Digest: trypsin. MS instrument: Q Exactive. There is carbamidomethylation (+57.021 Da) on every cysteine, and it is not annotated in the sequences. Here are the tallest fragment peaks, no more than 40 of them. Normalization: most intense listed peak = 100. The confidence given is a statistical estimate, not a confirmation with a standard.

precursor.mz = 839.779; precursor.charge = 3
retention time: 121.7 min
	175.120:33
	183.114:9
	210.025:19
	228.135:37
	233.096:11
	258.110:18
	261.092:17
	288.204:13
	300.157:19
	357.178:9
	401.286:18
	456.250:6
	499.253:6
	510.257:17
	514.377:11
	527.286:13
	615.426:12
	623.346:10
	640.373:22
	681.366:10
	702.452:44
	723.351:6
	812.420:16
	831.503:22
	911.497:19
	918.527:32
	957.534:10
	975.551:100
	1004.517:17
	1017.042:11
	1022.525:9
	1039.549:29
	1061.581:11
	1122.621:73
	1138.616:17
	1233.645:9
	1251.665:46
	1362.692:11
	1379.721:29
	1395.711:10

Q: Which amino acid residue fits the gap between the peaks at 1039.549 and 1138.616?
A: With a residue mass of 99.068, valine (V) matches the gap of 99.067.

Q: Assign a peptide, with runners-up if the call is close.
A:
1) LGELNIGDVQVQEFGSESTLLIR, probability 0.99

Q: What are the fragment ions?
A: {"175.120": "y1", "228.135": "internal LN", "258.110": "internal QE", "288.204": "y2", "300.157": "b3", "357.178": "internal ELN", "401.286": "y3", "510.257": "b5-17", "514.377": "y4", "527.286": "b5", "615.426": "y5", "623.346": "b6-17", "640.373": "b6", "681.366": "y12-18^2", "702.452": "y6", "812.420": "b8", "831.503": "y7", "911.497": "b9", "918.527": "y8", "957.534": "y9-18", "975.551": "y9", "1022.525": "b10-17", "1039.549": "b10", "1122.621": "y10", "1138.616": "b11", "1233.645": "y11-18", "1251.665": "y11", "1362.692": "y12-17", "1379.721": "y12", "1395.711": "b13"}

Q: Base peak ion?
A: m/z 975.551 corresponds to y9, i.e. the last 9 residues (GSESTLLIR), charge 1+.

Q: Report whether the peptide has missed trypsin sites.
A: No.